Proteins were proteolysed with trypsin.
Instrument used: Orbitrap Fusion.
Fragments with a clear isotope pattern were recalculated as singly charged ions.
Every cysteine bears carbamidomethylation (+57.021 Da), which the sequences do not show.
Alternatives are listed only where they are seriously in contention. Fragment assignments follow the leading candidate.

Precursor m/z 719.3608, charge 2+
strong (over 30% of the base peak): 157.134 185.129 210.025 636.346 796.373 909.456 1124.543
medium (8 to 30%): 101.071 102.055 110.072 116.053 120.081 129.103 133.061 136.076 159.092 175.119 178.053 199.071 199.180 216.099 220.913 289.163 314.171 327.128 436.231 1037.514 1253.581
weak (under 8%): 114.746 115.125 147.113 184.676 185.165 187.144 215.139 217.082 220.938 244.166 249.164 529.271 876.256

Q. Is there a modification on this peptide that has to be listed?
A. No, none to report.

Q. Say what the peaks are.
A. 101.071: immonium Q; 102.055: immonium E; 120.081: immonium F; 157.134: a2; 175.119: y1; 185.129: b2; 199.071: internal ES-18; 216.099: internal SQ; 217.082: internal ES; 289.163: y3; 314.171: b3; 436.231: y4; 529.271: b5; 636.346: y6; 796.373: y7; 909.456: y8; 1037.514: y9; 1124.543: y10; 1253.581: y11

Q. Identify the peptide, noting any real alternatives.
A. ALESQICSLFGGR
Certainty: 99%